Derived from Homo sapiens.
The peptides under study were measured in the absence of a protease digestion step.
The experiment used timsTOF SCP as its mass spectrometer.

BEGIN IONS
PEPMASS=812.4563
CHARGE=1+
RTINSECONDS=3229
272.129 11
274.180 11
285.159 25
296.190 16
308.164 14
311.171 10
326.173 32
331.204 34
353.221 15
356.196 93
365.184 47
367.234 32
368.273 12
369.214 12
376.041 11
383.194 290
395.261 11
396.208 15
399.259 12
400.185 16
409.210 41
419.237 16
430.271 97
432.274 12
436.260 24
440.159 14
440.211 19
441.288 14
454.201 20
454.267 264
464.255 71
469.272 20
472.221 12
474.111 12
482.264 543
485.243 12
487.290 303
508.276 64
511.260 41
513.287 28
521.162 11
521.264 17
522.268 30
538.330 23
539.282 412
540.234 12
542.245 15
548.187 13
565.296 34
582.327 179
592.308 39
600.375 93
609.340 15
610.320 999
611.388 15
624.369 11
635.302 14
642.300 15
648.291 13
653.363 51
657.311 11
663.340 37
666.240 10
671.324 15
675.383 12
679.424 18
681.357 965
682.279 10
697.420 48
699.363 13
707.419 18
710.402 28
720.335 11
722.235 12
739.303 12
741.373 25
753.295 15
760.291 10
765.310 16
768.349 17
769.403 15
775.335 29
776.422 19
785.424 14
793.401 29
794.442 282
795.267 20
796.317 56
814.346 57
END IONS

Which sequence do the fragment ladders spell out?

The precursor has m/z 812.4563 and charge 1+, which gives a neutral mass of 811.449 Da.

Take water plus a proton (19.018) as the start and read the y series from the C-terminus:
y(n) 274.180: +255.162 = perhaps R + V (order unknown)
y(n) 331.204: +57.024 = G
y(n) 430.271: +99.067 = V
y(n) 487.290: +57.019 = G
y(n) 600.375: +113.085 = L/I
y(n) 697.420: +97.045 = P
From the final y ion to the whole peptide (MH+): 115.04 = D

The b-ion series, read from the N-terminus, with a start of 1.007 (one proton):
b(n) 326.173: +325.166 = a gap (residues unknown)
b(n) 383.194: +57.021 = G
b(n) 482.264: +99.070 = V
b(n) 539.282: +57.018 = G
b(n) 610.320: +71.038 = A
b(n) 681.357: +71.037 = A
From the last b ion to the whole peptide (MH+ - H2O): 113.09 = L/I

matched_peptide = DPLGVGAAL; calculated_mass = 811.444 Da. These steps cannot tell L from I.

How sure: secure, 99%
Annotated peaks:
y3 274.180
int(GVGA) 285.159
b3 326.173
y4 331.204
b4-H2O 365.184
int(PLGV) 367.234
b4 383.194
y5 430.271
a5 454.267
b5-H2O 464.255
b5 482.264
y6 487.290
b6-H2O 521.264
b6 539.282
a7 582.327
b7-H2O 592.308
y7 600.375
b7 610.320
a8 653.363
b8-H2O 663.340
b8 681.357
y8 697.420
prec-H2O 794.442